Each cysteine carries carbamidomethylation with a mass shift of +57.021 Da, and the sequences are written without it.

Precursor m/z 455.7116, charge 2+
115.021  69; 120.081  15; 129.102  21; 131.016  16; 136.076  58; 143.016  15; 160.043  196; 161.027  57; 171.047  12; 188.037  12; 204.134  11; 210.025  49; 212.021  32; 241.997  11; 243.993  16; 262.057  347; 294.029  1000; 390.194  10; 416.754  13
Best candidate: YDLEGEGK, 90%
Modified residues: none
Cleavages seen: 2 of 7
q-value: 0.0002
Precursor neutral mass: 909.409 Da
Residues the ladder does not order: Y1-E4, G5-E6, G7-K8
Peaks accounted for:
136.076: Y immonium
129.102: y1-H2O
204.134: y2
390.194: y4

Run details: The protein sample was treated with trypsin for digestion. MS/MS acquired on Orbitrap Fusion. These are deconvoluted peaks, so an ion of higher charge, the precursor included, can appear at its 1+ m/z.